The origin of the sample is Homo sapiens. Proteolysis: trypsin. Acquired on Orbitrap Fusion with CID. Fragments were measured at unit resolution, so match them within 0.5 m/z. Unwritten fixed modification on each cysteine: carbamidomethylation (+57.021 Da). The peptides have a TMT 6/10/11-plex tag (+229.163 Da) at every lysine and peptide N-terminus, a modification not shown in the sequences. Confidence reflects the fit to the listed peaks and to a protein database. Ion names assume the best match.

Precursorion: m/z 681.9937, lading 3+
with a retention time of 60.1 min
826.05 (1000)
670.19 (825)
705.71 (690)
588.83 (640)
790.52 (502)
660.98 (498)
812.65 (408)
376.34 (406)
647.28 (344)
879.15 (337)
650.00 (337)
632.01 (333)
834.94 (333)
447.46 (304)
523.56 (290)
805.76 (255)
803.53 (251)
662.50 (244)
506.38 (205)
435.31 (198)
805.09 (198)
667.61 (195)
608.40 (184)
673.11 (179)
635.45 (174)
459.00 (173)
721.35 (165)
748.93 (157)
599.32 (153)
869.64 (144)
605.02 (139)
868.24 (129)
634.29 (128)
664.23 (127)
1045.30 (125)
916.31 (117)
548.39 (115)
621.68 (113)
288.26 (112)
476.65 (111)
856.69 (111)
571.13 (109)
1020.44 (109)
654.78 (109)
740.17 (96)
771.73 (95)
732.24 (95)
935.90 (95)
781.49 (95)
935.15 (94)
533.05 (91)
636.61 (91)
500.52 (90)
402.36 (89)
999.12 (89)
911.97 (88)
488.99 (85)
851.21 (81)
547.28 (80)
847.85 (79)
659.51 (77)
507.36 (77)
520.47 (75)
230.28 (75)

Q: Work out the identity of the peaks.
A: 288.26: y(2) +IR, 435.31: y(3) +M[Oxidation], 506.38: y(4) +A, 634.29: y(5) +Q, 721.35: y(6) +S, 500.52: y(8)(2+) +MM[Oxidation], 621.68: y(10)(2+) +LE, 803.53: b(7), 459.00: b(8)(2+) +L, 523.56: b(9)(2+) +E, 588.83: b(10)(2+) +M, 662.50: b(11)(2+) +M[Oxidation], 705.71: b(12)(2+) +S, 805.76: b(14)(2+) +QA, 879.15: b(15)(2+) +M[Oxidation], 935.90: b(16)(2+) +I, 507.36: y(4) M+1

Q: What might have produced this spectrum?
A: DTSGAAALEMM[Oxidation]SQAM[Oxidation]IR
Probability: 98%
Could also be: none found

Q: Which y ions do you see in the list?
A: y2, y3, y4, y5, y6, y8 and y10.

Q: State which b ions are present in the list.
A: b7, b8, b9, b10, b11, b12, b14, b15 and b16.